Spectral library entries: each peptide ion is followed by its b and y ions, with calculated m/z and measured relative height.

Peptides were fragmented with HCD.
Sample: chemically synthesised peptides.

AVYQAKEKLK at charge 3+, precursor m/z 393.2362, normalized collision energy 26
	504.298	999 = y8++
	716.466	240 = y6+
	553.832	230 = y9++
	171.113	200 = b2+
	147.113	110 = y1+
	645.429	60 = y5+
	422.766	50 = y7++
	260.197	40 = y2+
	517.334	40 = y4+
	358.737	30 = y6++
	388.292	20 = y3+

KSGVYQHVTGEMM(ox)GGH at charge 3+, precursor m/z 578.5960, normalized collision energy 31
	835.307	999 = y8+
	400.706	979 = b7++
	803.343	679 = y15++
	156.077	639 = y1+
	800.405	460 = b7+
	663.346	370 = b6+
	450.240	350 = b8++
	734.260	330 = y7+
	759.827	270 = y14++
	934.376	240 = y9+
	270.120	180 = y3+
	548.196	170 = y5+
	536.221	150 = y10++
	500.764	140 = b9++
	681.782	140 = y12++
	593.796	120 = b11++
	1071.435	110 = y10+
	213.098	100 = y2+
	417.155	100 = y4+
	535.287	70 = b5+
	216.134	60 = b2+
	600.250	60 = y11++
	372.224	50 = b4+
	418.157	50 = y8++
	789.856	50 = b15++
	677.238	40 = y6+
	273.156	30 = b3+
	529.275	30 = b10++
	659.316	30 = b12++
	731.316	30 = y13++
	137.081	20 = b3++

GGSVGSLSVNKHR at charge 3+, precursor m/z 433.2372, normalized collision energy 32
	499.281	999 = y9++
	740.416	470 = y6+
	554.316	350 = y4+
	370.712	230 = y6++
	175.119	220 = y1+
	653.384	210 = y5+
	312.178	200 = y2+
	427.254	170 = y7++
	470.770	150 = y8++
	202.082	130 = b3+
	440.273	90 = y3+
	853.500	70 = y7+
	548.815	60 = y10++
	115.050	50 = b2+
	997.554	40 = y9+
	277.662	30 = y4++
	592.331	30 = y11++
	301.151	20 = b4+
	327.196	20 = y5++